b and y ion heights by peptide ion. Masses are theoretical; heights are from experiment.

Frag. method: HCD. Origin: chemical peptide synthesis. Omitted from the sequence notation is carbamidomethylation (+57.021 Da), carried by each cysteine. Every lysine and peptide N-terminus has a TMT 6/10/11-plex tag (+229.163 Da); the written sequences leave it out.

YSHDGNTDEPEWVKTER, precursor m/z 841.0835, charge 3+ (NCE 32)
175.119 25 y1
393.234 17 b1
480.266 8 b2
524.311 33 y6++
560.249 33 b8++
624.770 25 b9++
637.359 100 y8++
701.880 83 y9++
732.351 42 b4
895.450 42 y13++
1065.009 17 y16++
1119.490 25 b8
1174.066 17 b16++
1248.533 8 b9
1273.710 8 y8

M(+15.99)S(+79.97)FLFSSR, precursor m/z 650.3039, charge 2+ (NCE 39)
175.119 100 y1
262.151 27 y2
349.183 31 y3
377.206 16 b1
496.251 40 y4
609.336 27 y5
756.404 54 y6
804.356 7 b4
923.402 5 y7

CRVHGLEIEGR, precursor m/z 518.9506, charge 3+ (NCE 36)
175.119 83 y1
181.095 4 y3++
232.140 94 y2
273.655 20 b2++
323.189 3 b3++
361.183 9 y3
387.211 2 y7++
390.201 4 b1
391.718 12 b4++
420.229 12 b5++
455.741 18 y8++
474.267 26 y4
476.771 14 b6++
505.275 20 y9++
541.292 100 b7++
546.302 4 b2
583.325 5 y10++
597.834 32 b8++
603.310 26 y5
645.370 6 b3
662.356 63 b9++
690.866 30 b10++
716.394 20 y6
773.415 70 y7
910.474 20 y8
1009.543 9 y9
1081.577 6 b7

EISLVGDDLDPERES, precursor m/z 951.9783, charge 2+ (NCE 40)
359.213 41 b1
391.194 14 y3
472.297 16 b2
520.236 1 y4
559.329 27 b3
617.289 100 y5
672.413 16 b4
771.481 7 b5
828.503 1 b6
845.400 4 y7
943.530 3 b7
960.427 3 y8
1058.557 5 b8
1132.475 1 y10
1286.668 3 b10

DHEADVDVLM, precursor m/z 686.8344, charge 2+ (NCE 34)
150.058 4 y1
263.142 7 y2
345.197 3 b1
399.185 61 b5++
448.719 8 b6++
482.256 5 b2
506.233 100 b7++
555.767 2 b8++
611.299 4 b3
682.336 2 b4
797.363 5 b5
896.431 1 b6
1011.458 9 b7
1110.526 2 b8